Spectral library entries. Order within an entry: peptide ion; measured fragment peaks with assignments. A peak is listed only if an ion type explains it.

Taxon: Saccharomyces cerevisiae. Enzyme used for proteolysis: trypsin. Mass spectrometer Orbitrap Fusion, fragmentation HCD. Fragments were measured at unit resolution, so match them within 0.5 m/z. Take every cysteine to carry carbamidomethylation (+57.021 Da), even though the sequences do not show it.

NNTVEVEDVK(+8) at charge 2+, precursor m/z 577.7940
229.1   100 "b2"
726.3   96 "y6"
825.4   63 "y7"
926.5   57 "y8"
254.1   57 "y2"
201.0   42 "a2"
212.0   38 "b2-NH3"
312.1   32 "b3-H2O"
569.0   32 "prec-H2O++"
597.3   31 "y5"
826.4   29 "y7 isotope"
927.4   24 "y8 isotope"
498.2   23 "y4"
727.3   23 "y6 isotope"
155.1   23 "y1"
330.1   21 "b3"
369.1   21 "y3"
708.3   19 "y6-H2O"
137.1   16 "y1-H2O"
411.2   15 "b4-H2O"
302.1   12 "a3"
Reliability: 0.99

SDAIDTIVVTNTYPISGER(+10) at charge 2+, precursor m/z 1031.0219
668.3   100 "y6"
1147.5   67 "y10"
274.0   52 "b3"
1046.4   45 "y9"
603.2   42 "b6"
585.2   40 "b6-H2O"
1148.5   40 "y10 isotope"
698.3   36 "b7-H2O"
831.4   36 "y7"
716.4   35 "b7"
932.4   27 "y8"
185.1   24 "y1"
1047.4   23 "y9 isotope"
815.3   22 "b8"
502.1   22 "b5"
387.1   19 "b4"
699.3   19 "b7-H2O isotope"
669.3   18 "y6 isotope"
797.4   17 "b8-H2O"
458.2   17 "y4"
371.2   16 "y3"
314.1   15 "y2"
914.4   14 "b9"
586.2   13 "b6-H2O isotope"
1246.5   13 "y11"
1345.6   13 "y12"
604.3   13 "b6 isotope"
1130.6   12 "y10-NH3"
832.4   12 "y7 isotope"
Reliability: 0.99

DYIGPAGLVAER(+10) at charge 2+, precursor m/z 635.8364
879.5   100 "y9"
251.0   74 "a2"
279.0   70 "b2"
822.5   49 "y8"
136.0   45 "Imm-Y"
411.8   45 "y8++"
880.5   39 "y9 isotope"
185.1   32 "y1"
654.4   25 "y6"
440.3   20 "y9++"
484.3   18 "y4"
314.2   16 "y2"
823.4   15 "y8 isotope"
385.2   14 "y3"
Reliability: 0.99

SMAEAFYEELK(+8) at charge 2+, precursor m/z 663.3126
191.0   100 "a2"
907.5   61 "y7"
219.0   61 "b2"
1107.5   51 "y9"
836.4   38 "y6"
908.5   36 "y7 isotope"
1036.4   34 "y8"
290.1   29 "b3"
201.1   29 "b2-H2O"
689.3   25 "y5"
272.1   20 "b3-H2O"
120.1   18 "Imm-F"
136.1   18 "Imm-Y"
419.1   16 "b4"
268.2   15 "y2"
837.4   14 "y6 isotope"
155.0   14 "y1"
1037.4   13 "y8 isotope"
526.2   12 "y4"
445.1   11 "y7-H2O++"
Reliability: 0.99

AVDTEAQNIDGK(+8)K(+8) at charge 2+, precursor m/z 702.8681
143.0   100 "a2"
617.9   72 "y11++"
171.1   52 "b2"
889.5   48 "y8"
1018.5   33 "y9"
286.0   29 "b3"
560.4   29 "y10++"
348.2   26 "y3"
463.3   21 "y4"
818.4   20 "y7"
1019.5   18 "y9 isotope"
667.5   18 "y12++"
690.3   18 "y6"
137.1   18 "y1-H2O"
155.0   17 "y1"
890.5   17 "y8 isotope"
387.1   16 "b4"
498.1   11 "b5-H2O"
369.0   9 "b4-H2O"
291.2   8 "y2"
Reliability: 0.99

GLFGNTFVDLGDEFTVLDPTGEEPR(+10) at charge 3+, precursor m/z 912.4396
795.3   100 "y7"
910.4   48 "y8"
796.3   36 "y7 isotope"
120.0   36 "Imm-F"
1023.5   33 "y9"
398.3   29 "y7++"
282.2   21 "y2"
1024.5   18 "y9 isotope"
698.3   10 "y6"
1122.5   9 "y10"
720.3   9 "b7-NH3"
597.2   9 "y5"
819.3   8 "b8-NH3"
573.2   8 "b6-NH3"
1006.4   7 "y9-NH3"
185.1   7 "y1"
318.2   6 "b3"
590.2   6 "b6"
411.3   6 "y3"
777.4   5 "y7-H2O"
1007.4   5 "y9-NH3 isotope"
1064.6   5 "b10"
1047.5   5 "b10-NH3"
Reliability: 0.99